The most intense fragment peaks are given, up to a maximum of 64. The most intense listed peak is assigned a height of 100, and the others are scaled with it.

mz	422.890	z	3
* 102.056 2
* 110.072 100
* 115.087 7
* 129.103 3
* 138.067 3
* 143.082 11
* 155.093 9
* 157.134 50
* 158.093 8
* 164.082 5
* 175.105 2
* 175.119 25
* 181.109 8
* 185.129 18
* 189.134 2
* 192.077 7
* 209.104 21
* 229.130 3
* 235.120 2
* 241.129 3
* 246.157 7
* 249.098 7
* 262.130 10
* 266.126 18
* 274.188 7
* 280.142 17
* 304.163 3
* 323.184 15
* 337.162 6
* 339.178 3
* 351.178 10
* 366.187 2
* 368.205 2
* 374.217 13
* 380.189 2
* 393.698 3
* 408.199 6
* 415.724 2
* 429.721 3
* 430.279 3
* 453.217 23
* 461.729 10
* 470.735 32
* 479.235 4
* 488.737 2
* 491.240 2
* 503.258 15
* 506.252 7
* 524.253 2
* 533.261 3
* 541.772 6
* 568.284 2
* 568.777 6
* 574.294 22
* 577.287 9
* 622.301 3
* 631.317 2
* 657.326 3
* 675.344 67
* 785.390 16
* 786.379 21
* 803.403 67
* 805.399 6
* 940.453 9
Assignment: LAAAHQTAEQAR
Estimated confidence: 99%
Modifications: none
From protein: ELK domain-containing protein (NCU04826, Q7S6K9)
Protein positions: 1075-1086
Identified fragments:
* 102.056 = immonium E
* 110.072 = immonium H
* 115.087 = internal AA-CO
* 143.082 = internal AA
* 157.134 = a2
* 158.093 = y1-NH3
* 175.119 = y1
* 181.109 = internal AH-CO
* 185.129 = b2
* 209.104 = internal AH
* 229.130 = y2-NH3
* 246.157 = y2
* 266.126 = internal HQ
* 280.142 = internal AAH
* 337.162 = internal AHQ
* 351.178 = internal AAAH
* 374.217 = y3
* 408.199 = internal AAHQ
* 461.729 = y8-H2O++
* 470.735 = y8++
* 503.258 = y4
* 506.252 = y9++
* 533.261 = y10-NH3++
* 541.772 = y10++
* 568.284 = y11-H2O++
* 568.777 = y11-NH3++
* 574.294 = y5
* 577.287 = y11++
* 675.344 = y6
* 785.390 = y7-H2O
* 786.379 = y7-NH3
* 803.403 = y7

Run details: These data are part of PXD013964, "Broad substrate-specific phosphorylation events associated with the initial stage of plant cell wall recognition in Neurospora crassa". Derived from Neurospora crassa. The enzyme used for digestion was trypsin. Data were collected on Q Exactive.